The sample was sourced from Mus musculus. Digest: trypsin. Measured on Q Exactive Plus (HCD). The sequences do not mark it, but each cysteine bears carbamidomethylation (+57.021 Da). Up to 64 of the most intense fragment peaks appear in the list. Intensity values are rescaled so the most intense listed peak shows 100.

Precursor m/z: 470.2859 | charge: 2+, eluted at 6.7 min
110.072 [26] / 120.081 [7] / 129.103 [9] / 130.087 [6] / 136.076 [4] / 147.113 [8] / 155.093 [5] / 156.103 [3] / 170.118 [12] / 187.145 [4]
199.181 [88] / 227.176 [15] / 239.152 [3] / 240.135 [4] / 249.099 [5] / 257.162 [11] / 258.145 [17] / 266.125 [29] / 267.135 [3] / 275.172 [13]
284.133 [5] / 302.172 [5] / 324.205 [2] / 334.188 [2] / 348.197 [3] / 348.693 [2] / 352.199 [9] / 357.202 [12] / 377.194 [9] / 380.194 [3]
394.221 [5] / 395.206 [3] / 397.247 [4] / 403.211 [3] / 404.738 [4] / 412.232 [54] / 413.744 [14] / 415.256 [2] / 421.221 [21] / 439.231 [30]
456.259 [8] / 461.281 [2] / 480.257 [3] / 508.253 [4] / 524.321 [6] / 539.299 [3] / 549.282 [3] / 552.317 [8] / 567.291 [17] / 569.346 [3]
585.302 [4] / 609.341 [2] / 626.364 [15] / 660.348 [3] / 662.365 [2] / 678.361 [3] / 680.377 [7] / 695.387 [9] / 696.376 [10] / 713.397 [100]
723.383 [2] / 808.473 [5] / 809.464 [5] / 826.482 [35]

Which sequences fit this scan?
LLSK[hydroxyisobutyryl]HQK
Conf.: 90%

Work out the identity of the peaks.
713.397 is y5 | 199.181 is a2 | 412.232 is y3 | 826.482 is y6 | 439.231 is int SK[hydroxyisobutyryl]H | 266.125 is int HQ | 110.072 is imm(H) | 421.221 is int SK[hydroxyisobutyryl]H-18 | 567.291 is int SK[hydroxyisobutyryl]HQ | 258.145 is y2-17 | 227.176 is b2 | 626.364 is y4 | 413.744 is y6^2 | 275.172 is y2 | 357.202 is y5^2 | 257.162 is y2-18 | 696.376 is y5-17 | 352.199 is int K[hydroxyisobutyryl]H | 129.103 is y1-18 | 695.387 is y5-18 | 147.113 is y1 | 552.317 is int LSK[hydroxyisobutyryl]H | 130.087 is y1-17 | 808.473 is y6-18 | 302.172 is int SK[hydroxyisobutyryl] | 394.221 is y3-18 | 404.738 is y6-18^2 | 397.247 is int LSK[hydroxyisobutyryl]-18 | 395.206 is y3-17 | 480.257 is int K[hydroxyisobutyryl]HQ | 348.197 is y5-18^2 | 609.341 is y4-17 | 461.281 is precursor-18^2 | 415.256 is int LSK[hydroxyisobutyryl] | 348.693 is y5-17^2 | 324.205 is int K[hydroxyisobutyryl]H-28